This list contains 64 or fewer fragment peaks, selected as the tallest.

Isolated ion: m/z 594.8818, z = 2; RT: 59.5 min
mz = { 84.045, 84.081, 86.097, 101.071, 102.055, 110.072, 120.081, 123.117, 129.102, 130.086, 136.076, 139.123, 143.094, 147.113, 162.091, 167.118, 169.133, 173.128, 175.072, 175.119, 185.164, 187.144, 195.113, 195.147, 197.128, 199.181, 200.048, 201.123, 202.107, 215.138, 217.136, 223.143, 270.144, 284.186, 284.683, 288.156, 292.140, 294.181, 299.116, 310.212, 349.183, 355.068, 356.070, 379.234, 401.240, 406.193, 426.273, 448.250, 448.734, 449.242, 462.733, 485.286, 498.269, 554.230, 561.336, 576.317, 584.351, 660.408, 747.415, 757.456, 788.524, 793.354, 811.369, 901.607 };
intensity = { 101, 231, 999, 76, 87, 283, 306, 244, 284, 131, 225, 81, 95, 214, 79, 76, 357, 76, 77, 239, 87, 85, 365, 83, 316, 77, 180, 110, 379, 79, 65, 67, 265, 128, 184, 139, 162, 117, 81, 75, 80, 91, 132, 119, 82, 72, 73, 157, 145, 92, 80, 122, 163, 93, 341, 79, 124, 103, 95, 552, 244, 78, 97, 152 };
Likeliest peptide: SSIISSILLKK
Probability correct: 90%
Modified residues: none; Error: +0.1 ppm; Explained intensity: 26%; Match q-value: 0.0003; Residues the ladder does not order: S5-K10
Peak assignments: {"imm K-NH3": 84.08, "imm L/I": 86.10, "y1-H2O": 129.10, "y1-NH3": 130.09, "y1": 147.11, "b2": 175.07, "b3-H2O": 270.14, "b3": 288.16, "b4": 401.24, "y7": 788.52, "y8": 901.61}

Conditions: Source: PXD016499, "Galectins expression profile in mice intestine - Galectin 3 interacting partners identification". The origin of the sample is Mus musculus. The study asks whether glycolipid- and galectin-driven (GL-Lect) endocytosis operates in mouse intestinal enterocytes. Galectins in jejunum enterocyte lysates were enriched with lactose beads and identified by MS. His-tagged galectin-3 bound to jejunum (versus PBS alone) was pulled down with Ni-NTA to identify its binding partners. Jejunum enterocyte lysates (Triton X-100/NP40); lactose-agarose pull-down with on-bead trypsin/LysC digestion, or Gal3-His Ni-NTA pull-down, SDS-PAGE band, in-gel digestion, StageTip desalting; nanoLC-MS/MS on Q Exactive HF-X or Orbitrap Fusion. Experimental condition: strain: C57BL/6; material: jejunum enterocytes. enzyme=trypsin. Fragmentation = HCD.